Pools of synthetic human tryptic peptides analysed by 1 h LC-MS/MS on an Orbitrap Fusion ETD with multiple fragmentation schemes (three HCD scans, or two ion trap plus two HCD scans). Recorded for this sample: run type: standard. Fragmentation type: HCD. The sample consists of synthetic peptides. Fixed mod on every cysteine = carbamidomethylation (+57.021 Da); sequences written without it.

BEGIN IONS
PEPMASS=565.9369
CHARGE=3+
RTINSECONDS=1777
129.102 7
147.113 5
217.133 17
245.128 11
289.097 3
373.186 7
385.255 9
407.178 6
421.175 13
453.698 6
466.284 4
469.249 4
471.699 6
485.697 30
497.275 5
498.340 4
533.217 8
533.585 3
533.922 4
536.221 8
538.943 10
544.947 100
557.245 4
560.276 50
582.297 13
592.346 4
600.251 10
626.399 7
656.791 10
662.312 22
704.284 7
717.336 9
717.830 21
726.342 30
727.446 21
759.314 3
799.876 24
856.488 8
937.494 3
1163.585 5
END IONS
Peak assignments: 726.342: y12++, 799.876: y13++, 662.312: y11++, 717.830: y12-NH3++, 217.133: a2+, 582.297: y10++, 245.128: b2+, 717.336: y12-H2O++, 533.217: b4+, 129.102: y1-H2O+, 373.186: b3+, 147.113: y1+, 1163.585: y10+, 469.249: y8++, 592.346: y5+, 533.922: y13+++ 13C, 759.314: b6+, 533.585: y13+++, 937.494: y8+
Assignment: PFQCPECGKGFLQK
Match confidence: 99%
Modified residues: only the fixed ones
Calculated monoisotopic mass: 1694.7909 Da
Intensity explained: 39%
Observed mass: 1694.789 Da
Order not shown by the fragments: P5-E6, C7-K9, G10-Q13